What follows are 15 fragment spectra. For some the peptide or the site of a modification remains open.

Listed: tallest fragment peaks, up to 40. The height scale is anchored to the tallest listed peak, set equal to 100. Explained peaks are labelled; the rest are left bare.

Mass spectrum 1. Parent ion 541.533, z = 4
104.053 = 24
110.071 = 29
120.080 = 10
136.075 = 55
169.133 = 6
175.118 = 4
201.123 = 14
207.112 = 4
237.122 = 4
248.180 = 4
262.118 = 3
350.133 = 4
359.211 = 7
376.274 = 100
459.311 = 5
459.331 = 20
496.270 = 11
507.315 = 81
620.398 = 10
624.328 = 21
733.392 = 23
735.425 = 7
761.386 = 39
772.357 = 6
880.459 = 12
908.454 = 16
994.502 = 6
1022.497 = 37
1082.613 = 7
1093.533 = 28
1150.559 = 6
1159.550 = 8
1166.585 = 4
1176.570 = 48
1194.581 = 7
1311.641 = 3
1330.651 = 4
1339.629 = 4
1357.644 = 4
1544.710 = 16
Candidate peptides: unassigned

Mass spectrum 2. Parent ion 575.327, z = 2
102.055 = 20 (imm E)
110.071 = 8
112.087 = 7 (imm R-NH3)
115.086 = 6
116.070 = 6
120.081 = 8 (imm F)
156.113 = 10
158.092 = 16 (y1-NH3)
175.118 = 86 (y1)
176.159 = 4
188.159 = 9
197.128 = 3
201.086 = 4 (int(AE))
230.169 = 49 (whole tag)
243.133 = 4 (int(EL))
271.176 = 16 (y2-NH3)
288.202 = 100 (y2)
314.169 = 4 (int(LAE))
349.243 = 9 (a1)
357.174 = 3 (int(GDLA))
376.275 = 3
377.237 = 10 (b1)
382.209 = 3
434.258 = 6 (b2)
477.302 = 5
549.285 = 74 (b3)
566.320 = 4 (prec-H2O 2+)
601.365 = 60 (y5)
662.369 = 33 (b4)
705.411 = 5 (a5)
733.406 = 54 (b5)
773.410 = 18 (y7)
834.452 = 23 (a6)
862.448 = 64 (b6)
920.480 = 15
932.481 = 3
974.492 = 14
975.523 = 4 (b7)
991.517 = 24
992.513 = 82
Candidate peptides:
1) [TMT6plex]-FGDLAELR (confidence 95%)
Bonds covered: 7 of 7 | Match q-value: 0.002 | Protein's organism: Nematostella vectensis

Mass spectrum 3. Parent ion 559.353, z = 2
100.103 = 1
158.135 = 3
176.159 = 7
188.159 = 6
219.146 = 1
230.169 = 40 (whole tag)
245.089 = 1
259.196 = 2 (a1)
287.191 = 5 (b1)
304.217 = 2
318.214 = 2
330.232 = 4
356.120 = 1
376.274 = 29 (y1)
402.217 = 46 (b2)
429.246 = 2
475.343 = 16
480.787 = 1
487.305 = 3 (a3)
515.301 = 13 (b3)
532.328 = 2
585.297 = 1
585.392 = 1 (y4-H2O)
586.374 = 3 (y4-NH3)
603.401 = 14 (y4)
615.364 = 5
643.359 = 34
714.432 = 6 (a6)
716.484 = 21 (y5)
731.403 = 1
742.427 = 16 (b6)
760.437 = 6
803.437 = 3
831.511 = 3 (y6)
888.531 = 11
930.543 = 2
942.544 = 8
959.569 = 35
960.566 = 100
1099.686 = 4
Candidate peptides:
1) [TMT6plex]-GDLVGAK[TMT6plex] (confidence 45%)
2) none of these (confidence 55%)

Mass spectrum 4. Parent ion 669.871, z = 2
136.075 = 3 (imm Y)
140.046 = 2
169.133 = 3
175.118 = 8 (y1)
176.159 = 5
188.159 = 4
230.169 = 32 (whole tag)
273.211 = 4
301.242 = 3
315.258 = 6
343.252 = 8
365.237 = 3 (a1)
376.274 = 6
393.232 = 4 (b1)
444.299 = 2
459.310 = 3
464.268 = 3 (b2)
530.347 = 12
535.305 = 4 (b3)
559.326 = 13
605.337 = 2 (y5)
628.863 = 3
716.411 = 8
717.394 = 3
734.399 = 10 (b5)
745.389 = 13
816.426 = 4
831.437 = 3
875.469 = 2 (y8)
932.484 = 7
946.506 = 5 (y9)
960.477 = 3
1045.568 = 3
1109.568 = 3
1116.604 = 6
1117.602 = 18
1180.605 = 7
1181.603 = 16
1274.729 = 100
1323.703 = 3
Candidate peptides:
1) [TMT6plex]-YAAAQPVYAR (confidence 80%)
2) none of these (confidence 20%)

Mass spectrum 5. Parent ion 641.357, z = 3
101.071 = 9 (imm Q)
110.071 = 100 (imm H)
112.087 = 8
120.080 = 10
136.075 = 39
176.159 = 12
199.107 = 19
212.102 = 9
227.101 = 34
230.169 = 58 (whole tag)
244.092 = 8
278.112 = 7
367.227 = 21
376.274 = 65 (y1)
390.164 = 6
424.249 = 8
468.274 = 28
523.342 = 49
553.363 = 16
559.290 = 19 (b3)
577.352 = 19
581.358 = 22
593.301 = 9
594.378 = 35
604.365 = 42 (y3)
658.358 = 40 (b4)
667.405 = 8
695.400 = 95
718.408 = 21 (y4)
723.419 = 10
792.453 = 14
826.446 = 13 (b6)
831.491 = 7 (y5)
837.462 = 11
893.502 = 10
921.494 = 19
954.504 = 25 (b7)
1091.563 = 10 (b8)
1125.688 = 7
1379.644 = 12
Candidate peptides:
1) [TMT6plex]-AEEVPAQHLNPMK[TMT6plex] (confidence 99%)
Bonds covered: 8 of 12 | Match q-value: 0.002 | Protein's organism: Nematostella vectensis

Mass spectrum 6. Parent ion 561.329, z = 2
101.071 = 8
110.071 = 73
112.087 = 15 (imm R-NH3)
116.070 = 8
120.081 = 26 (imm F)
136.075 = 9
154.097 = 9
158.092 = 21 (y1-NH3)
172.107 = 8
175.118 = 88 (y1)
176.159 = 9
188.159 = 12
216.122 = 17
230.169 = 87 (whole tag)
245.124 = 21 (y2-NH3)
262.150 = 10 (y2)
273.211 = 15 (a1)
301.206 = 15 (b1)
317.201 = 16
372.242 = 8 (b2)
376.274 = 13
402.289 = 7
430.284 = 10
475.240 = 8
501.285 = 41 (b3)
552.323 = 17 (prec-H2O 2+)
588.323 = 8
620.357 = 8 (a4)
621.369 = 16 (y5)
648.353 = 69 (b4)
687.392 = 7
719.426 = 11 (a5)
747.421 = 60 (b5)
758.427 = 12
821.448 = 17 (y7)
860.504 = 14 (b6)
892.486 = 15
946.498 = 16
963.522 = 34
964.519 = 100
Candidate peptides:
1) [TMT6plex]-AAEFVISR (confidence 98%)
Bonds covered: 7 of 7 | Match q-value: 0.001 | Protein's organism: Nematostella vectensis

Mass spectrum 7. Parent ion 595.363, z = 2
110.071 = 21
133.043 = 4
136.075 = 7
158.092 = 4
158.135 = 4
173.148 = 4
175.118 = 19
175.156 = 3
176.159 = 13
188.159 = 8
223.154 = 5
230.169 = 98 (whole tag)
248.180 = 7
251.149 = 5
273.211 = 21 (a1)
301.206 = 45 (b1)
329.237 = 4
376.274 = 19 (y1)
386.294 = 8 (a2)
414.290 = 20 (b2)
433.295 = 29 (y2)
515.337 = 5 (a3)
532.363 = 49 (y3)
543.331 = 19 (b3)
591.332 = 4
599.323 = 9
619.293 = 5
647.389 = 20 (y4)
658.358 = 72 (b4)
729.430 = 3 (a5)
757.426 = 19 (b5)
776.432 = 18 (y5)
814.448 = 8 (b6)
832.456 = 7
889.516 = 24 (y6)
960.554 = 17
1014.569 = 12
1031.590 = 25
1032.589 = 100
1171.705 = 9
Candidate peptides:
1) [TMT6plex]-ALEDVGK[TMT6plex] (confidence 95%)
Bonds covered: 6 of 6 | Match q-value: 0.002 | Protein's organism: Nematostella vectensis

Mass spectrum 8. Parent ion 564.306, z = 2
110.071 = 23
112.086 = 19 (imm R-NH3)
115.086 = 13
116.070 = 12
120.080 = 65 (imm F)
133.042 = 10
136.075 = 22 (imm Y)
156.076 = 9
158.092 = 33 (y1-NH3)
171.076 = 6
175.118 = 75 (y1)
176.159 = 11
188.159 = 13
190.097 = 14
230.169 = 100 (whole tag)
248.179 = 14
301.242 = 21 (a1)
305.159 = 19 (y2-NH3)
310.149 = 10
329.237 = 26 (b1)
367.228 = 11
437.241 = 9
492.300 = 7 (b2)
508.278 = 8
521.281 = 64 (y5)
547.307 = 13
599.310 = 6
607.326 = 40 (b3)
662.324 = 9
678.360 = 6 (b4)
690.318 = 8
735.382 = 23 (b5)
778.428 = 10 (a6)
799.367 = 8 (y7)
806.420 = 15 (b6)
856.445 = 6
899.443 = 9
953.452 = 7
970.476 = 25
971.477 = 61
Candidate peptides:
1) [TMT6plex]-VYDAGAFR (confidence 95%)
Bonds covered: 7 of 7 | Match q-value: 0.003

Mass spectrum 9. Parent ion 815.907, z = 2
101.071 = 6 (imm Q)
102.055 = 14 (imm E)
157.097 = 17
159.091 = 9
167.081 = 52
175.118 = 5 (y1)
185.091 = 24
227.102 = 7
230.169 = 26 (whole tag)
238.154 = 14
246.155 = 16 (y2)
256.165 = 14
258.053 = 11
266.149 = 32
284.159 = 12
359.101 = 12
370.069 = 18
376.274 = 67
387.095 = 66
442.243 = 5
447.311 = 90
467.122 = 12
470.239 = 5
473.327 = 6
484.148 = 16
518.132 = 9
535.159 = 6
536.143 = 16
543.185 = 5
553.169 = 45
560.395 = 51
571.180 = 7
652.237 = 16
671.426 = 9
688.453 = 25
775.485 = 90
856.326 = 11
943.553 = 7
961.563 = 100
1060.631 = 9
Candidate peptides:
1) [TMT6plex]-QGFAFVEFDDAR (confidence 45%)
2) none of these (confidence 55%)

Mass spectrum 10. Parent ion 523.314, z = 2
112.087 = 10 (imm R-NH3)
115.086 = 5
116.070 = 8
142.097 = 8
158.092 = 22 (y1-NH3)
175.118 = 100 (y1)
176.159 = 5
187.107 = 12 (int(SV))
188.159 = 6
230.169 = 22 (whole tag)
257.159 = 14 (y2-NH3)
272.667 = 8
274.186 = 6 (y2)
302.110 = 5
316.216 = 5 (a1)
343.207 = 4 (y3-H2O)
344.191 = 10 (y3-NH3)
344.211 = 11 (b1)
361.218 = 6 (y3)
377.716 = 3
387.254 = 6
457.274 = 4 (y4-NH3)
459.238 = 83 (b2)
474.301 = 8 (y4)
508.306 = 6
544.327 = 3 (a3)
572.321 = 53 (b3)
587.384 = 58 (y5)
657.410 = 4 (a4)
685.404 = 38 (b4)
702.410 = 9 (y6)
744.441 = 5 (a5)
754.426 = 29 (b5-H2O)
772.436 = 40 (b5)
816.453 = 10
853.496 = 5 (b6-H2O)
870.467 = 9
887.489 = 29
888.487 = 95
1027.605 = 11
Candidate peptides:
1) [TMT6plex]-NDILSVR (confidence 95%)
Bonds covered: 6 of 6 | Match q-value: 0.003 | Protein's organism: Nematostella vectensis

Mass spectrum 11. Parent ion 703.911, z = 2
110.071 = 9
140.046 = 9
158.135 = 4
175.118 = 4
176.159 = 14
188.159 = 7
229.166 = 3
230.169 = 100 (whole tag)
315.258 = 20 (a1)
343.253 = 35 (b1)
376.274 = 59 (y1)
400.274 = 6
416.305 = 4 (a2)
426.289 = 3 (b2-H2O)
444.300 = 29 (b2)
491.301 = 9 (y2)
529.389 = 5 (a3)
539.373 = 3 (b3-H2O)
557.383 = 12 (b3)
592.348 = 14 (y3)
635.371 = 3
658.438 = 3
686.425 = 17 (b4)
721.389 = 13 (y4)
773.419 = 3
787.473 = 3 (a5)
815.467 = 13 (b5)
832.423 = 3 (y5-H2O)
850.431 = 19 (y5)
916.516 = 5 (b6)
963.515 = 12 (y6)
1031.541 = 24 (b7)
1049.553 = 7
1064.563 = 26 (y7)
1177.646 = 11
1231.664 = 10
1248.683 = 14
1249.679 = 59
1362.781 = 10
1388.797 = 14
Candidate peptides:
1) [TMT6plex]-LTIEETDK[TMT6plex] (confidence 99%)
Bonds covered: 7 of 7 | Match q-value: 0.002 | Protein's organism: Nematostella vectensis

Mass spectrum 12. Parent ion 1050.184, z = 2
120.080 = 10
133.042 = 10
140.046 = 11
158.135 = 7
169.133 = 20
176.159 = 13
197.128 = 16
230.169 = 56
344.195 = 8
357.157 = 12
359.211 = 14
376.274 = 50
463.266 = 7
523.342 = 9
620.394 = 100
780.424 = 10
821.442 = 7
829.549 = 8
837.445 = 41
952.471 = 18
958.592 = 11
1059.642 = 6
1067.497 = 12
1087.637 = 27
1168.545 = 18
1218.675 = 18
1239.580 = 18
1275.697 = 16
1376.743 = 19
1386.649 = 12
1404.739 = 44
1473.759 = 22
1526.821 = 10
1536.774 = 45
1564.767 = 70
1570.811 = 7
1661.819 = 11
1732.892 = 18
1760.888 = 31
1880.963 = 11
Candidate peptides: unassigned

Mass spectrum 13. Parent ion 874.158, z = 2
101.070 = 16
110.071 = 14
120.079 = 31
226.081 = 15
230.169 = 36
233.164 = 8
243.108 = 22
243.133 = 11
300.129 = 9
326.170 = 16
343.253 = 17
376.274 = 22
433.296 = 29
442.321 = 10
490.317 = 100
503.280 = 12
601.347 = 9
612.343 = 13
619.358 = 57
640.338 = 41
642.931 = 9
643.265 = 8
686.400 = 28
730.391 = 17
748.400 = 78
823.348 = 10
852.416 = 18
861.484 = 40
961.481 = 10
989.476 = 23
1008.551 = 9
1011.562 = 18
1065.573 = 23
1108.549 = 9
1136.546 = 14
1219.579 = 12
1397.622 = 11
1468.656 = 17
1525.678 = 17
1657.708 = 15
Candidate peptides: no confident match

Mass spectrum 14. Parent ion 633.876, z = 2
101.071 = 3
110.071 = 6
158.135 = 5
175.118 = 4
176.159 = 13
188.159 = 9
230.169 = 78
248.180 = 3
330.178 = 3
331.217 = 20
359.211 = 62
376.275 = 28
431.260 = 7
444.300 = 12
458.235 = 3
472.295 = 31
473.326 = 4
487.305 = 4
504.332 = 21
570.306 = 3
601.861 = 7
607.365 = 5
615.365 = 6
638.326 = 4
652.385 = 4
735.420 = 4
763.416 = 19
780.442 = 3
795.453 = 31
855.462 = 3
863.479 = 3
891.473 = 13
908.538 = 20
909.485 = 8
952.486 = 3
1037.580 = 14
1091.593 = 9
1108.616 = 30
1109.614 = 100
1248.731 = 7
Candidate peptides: unknown

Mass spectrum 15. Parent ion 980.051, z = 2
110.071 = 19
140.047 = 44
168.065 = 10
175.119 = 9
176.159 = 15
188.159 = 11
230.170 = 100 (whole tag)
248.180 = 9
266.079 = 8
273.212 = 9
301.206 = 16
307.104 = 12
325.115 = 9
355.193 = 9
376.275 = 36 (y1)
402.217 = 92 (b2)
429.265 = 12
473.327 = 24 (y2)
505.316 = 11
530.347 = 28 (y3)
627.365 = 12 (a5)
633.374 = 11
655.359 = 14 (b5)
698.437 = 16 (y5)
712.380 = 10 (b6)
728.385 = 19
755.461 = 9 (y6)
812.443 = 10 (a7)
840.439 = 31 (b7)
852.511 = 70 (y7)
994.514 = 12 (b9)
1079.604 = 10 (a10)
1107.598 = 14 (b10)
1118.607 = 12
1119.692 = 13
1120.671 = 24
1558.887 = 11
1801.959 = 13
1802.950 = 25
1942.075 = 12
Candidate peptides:
1) [TMT6plex]-GDPGVGQPGLPGPAGPK[TMT6plex] (confidence 90%)
Bonds covered: 11 of 16 | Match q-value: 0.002 | Protein's organism: Nematostella vectensis

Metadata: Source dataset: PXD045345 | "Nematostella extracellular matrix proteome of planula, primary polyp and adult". Derived from Nematostella vectensis. Proteolytic enzyme: trypsin. The instrument in this experiment was Q Exactive.